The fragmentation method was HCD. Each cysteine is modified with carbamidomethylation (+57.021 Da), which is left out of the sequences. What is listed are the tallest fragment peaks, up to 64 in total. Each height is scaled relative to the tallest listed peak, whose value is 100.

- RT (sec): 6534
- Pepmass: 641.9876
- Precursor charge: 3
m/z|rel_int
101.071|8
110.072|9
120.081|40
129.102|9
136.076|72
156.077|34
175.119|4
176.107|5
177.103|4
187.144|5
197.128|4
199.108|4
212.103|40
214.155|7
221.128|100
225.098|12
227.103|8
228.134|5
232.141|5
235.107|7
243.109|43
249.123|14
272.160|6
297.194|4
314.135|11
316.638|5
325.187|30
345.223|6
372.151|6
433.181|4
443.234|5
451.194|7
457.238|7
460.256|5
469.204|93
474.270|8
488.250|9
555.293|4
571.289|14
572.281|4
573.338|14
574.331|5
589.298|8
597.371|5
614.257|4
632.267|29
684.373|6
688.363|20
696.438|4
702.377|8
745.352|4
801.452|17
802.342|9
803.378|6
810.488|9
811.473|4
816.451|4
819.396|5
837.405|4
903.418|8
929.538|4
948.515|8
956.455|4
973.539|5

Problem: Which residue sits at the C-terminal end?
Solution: H, that is, histidine.

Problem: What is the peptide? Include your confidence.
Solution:
1. TFPNLYTLATGLYPESH	secure

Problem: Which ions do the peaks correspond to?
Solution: {"immonium H": 110.072, "immonium F": 120.081, "immonium Y": 136.076, "y1": 156.077, "int. PE-CO": 199.108, "int. PN": 212.103, "a2": 221.128, "y2-H2O": 225.098, "int. PE": 227.103, "int. NL": 228.134, "y4^2": 235.107, "y2": 243.109, "b2": 249.123, "int. TGL": 272.160, "int. PES": 314.135, "y5^2": 316.638, "int. PNL": 325.187, "y3": 372.151, "y4-H2O": 451.194, "y4": 469.204, "int. PNLY": 488.250, "b5-H2O": 555.293, "int. PNLYT": 589.298, "y5-H2O": 614.257, "y5": 632.267, "y6": 745.352, "b7-H2O": 819.396, "y8": 903.418, "y9-H2O": 956.455}

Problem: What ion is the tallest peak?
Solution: m/z 221.128 is identified as a2, representing the first 2 residues (TF), charge 1+, minus CO.